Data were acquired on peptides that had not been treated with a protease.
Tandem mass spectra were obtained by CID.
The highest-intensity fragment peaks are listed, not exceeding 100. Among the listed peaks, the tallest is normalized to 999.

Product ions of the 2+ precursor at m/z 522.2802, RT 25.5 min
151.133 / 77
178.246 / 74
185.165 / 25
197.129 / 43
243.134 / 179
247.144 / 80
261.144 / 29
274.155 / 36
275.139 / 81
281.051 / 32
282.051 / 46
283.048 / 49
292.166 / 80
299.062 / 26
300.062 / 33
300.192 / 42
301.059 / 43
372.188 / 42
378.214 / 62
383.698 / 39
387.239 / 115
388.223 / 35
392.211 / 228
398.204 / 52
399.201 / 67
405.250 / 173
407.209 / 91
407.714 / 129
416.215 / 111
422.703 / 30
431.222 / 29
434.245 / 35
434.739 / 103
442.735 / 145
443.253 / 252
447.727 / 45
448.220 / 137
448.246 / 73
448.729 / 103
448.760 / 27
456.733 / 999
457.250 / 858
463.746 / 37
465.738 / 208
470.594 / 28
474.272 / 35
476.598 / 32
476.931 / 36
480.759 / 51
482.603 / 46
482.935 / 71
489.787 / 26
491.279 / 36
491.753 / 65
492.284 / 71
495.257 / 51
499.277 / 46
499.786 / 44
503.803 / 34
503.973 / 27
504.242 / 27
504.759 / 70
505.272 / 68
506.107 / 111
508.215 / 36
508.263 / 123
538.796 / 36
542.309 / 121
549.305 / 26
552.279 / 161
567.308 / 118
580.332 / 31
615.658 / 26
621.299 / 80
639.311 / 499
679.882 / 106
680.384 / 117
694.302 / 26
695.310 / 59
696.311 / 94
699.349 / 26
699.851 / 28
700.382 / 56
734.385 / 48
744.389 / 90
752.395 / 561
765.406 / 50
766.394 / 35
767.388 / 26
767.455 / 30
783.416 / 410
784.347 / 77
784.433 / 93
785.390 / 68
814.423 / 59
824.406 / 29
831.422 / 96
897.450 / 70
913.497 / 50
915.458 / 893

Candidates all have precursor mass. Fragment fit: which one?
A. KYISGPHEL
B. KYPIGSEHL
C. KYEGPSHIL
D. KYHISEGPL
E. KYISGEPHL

A fits best.

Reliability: almost certain, 99%
Annotated peaks:
243.13: y2-H2O+
261.14: y2+
274.16: b2-H2O+
275.14: b2-NH3+
292.17: b2+
383.70: b7-NH3++
387.24: b3-H2O+
388.22: b3-NH3+
392.21: b7++
398.20: y3+
405.25: b3+
447.73: b8-H2O++
448.22: b8-NH3++
456.73: b8++
474.27: b4-H2O+
492.28: b4+
495.26: y4+
549.31: b5+
552.28: y5+
621.30: y6-H2O+
639.31: y6+
734.39: y7-H2O+
752.40: y7+
765.41: b7-H2O+
766.39: b7-NH3+
783.42: b7+
897.45: y8-H2O+
915.46: y8+